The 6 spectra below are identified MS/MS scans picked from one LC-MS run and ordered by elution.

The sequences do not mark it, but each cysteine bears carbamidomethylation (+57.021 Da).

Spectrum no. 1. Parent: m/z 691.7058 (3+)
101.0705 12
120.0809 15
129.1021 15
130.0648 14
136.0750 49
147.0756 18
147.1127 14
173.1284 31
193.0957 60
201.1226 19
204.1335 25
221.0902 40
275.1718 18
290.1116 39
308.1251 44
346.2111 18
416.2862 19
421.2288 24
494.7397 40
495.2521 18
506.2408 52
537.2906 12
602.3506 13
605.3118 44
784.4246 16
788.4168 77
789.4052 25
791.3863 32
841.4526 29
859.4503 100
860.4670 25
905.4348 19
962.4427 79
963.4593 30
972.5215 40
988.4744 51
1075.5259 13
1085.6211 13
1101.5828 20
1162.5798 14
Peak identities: y1 +K 147.1127, y4 +GVL 416.2862, y6 +AD 602.3506, y8 +GE 788.4168, y9 +A 859.4503, y10 +L 972.5215, y11 +I 1085.6211, b7 784.4246, b8 +G 841.4526, b8^2 421.2288, b9 +M[+15.9949] 988.4744, b9^2 494.7397, b10 +I 1101.5828, y1-H2O 129.1021, Imm-Q 101.0705
Top candidate: LRGELSQGM[+15.9949]ILAGEADGVLK (fairly confident, 90%)
Calculated mass: 2072.0936 Da
Bonds covered: 9 of 19

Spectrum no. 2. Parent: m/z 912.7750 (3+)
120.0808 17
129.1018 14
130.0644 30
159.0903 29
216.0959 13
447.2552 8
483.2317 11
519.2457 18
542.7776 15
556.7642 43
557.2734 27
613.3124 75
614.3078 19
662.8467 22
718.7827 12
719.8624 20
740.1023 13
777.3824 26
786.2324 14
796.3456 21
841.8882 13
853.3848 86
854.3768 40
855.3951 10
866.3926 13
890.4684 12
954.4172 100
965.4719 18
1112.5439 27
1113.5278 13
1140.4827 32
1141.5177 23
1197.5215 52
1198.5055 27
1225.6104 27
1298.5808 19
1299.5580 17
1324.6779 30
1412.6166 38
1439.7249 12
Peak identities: y5 519.2457, y8 +GGY 796.3456, y9 +G 853.3848, y10 +T 954.4172, y11 +W 1140.4827, y12 +G 1197.5215, y13 +T 1298.5808, y14 +N 1412.6166, b8 866.3926, b9 +V 965.4719, b9^2 483.2317, b10 +F 1112.5439, b10^2 556.7642, b11 +L 1225.6104, b11^2 613.3124, b12 +V 1324.6779, b12^2 662.8467, b13^2 +N 719.8624, int(NT) 216.0959, Imm-F 120.0808, Imm-W 159.0903
Top candidate: KIDEHGADVFLVNTGWTGGGYGTGER (fairly confident, 90%)
Calculated mass: 2735.2940 Da
Bonds covered: 12 of 25

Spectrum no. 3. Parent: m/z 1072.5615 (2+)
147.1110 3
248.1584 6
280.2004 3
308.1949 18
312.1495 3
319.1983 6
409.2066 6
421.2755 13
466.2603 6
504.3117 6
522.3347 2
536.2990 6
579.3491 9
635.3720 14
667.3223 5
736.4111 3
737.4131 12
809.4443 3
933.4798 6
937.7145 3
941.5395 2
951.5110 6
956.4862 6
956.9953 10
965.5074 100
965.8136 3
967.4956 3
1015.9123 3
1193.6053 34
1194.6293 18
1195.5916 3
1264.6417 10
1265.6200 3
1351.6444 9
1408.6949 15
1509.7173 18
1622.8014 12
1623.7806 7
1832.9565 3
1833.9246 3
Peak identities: y1 +K 147.1110, y2 +T 248.1584, y3 +A 319.1983, y4 +F 466.2603, y5 +L 579.3491, y7 +TE 809.4443, y9 +GT 967.4956, y11 +PE 1193.6053, y12 +A 1264.6417, y14 +GS 1408.6949, y15 +T 1509.7173, y16 +L 1622.8014, y18 +PI 1832.9565, y19^2 +P 965.5074, b3 +VDP 312.1495, b4 +P 409.2066, b6 +IL 635.3720, b7 +T 736.4111, b10 +GSA 951.5110, y13-H2O^2 667.3223, y19-NH3^2 956.9953, int(PPI) 308.1949, int(PPIL) 421.2755
Top candidate: VDPPILTGSAPEGTTELFATK (confident, 99%)
Calculated mass: 2143.1049 Da
Bonds covered: 15 of 20

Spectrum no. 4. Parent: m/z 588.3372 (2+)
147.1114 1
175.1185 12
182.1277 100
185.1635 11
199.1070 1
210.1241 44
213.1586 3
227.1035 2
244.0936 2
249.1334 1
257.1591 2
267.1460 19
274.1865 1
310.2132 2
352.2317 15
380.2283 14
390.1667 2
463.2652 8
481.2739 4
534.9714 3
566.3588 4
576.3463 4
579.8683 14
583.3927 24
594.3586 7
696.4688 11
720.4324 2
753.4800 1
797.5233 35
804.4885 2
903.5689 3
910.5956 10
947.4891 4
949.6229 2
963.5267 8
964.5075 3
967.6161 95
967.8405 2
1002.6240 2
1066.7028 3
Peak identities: y1 +K 147.1114, y6 720.4324, y8 +DQ 963.5267, b2 +VL 213.1586, a2 185.1635
Top candidate: VLDQLFAELK (fairly confident, 90%)
Calculated mass: 1174.6598 Da
Bonds covered: 3 of 9

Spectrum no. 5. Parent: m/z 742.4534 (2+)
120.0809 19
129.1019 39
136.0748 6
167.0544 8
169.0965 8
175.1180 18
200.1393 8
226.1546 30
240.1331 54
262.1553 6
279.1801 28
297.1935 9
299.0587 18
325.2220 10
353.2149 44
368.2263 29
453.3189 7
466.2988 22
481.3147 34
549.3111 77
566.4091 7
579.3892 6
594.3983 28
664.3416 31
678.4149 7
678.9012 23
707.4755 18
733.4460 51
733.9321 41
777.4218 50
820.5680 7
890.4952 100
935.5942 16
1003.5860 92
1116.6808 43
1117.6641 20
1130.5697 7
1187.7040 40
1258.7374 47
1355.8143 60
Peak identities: y1 +R 175.1180, y5 549.3111, y6 +D 664.3416, y7 +L 777.4218, y8 +I 890.4952, y9 +I 1003.5860, y10 +L 1116.6808, y11 +A 1187.7040, y12 +A 1258.7374, y13 +P 1355.8143, y13^2 678.4149, b2 +KP 226.1546, b3 +A 297.1935, b4 +A 368.2263, b5 +L 481.3147, b6 +I 594.3983, b7 +I 707.4755, b8 +L 820.5680, b9 +D 935.5942, b3-H2O 279.1801, a5 453.3189, parent-H2O^2 733.4460, parent-NH3^2 733.9321, int(PA) 169.0965, int(PAA) 240.1331, int(PAAL) 353.2149, int(PAALI) 466.2988, int(PAALII) 579.3892, Imm-F 120.0809
Top candidate: KPAALIILDGFGLR (confident, 99%)
Calculated mass: 1482.8922 Da
Bonds covered: 10 of 13

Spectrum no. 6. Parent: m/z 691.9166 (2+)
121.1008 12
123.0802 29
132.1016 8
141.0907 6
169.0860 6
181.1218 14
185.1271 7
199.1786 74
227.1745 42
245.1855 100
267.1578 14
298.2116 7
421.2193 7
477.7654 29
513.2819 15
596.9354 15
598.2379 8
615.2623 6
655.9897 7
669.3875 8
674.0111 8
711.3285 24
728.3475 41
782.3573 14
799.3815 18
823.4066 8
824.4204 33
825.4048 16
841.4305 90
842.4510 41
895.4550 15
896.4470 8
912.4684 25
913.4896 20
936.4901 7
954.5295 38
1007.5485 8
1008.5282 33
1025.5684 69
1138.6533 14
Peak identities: y1 +L 132.1016, y2 +I 245.1855, b2 +II 227.1745, b8 728.3475, b9 +L 841.4305, b10 +I 954.5295, b11 +A 1025.5684, b12 +I 1138.6533, b8-NH3 711.3285, b9-NH3 824.4204, b11-H2O 1007.5485, b11-NH3 1008.5282, a2 199.1786, int(IA) 185.1271, int(LIA) 298.2116
Top candidate: IINEGSGGLIAIIL (confident, 99%)
Calculated mass: 1381.8181 Da
Bonds covered: 7 of 13

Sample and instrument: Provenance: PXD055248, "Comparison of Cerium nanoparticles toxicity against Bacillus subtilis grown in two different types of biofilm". Source species: Bacillus subtilis. Experimental condition: strain: NCIB3610. Protease for the digest: trypsin. What were the spectra measured on? Q Exactive.